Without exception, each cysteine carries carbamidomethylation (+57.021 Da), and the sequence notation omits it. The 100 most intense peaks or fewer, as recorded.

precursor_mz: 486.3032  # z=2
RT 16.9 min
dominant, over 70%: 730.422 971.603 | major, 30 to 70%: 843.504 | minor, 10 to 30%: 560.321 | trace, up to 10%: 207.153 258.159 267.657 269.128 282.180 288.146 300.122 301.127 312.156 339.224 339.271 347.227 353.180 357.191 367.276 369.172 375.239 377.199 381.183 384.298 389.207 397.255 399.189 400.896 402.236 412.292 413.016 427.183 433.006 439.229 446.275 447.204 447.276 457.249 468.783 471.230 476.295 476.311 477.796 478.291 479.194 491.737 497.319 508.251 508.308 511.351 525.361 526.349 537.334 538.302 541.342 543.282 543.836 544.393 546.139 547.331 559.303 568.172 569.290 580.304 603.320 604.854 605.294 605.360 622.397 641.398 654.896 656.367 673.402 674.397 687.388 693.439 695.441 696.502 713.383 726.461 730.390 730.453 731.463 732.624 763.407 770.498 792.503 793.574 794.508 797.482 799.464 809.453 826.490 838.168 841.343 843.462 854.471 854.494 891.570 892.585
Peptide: KIGINATVR
Confidence: 0.99
Molecular formula: C42H78N14O12 | Monoisotopic mass: 970.5924 Da | Mass error: -0.5 ppm | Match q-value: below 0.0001 | Order not shown by the fragments: T7-V8
Peaks accounted for: b3-NH3 = 282.18; y3 = 375.24; a4 = 384.30; b4 = 412.29; y4 = 446.28; y4 13C = 447.28; precursor-NH3++ = 477.80; y5-NH3 = 543.28; y5 = 560.32; y6-NH3 = 656.37; y6 = 673.40; y7-NH3 = 713.38; y7 = 730.42; b8 = 797.48; y8-NH3 = 826.49; y8 = 843.50; precursor = 971.60

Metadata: Sampled organism(s): Brucella abortus. Recorded for this sample: material: cell lysate; extract: Strep-tag affinity pull-down of MpcA (MagStrep XT beads). The peptides result from digestion with trypsin. Spectrometer: timsTOF Pro.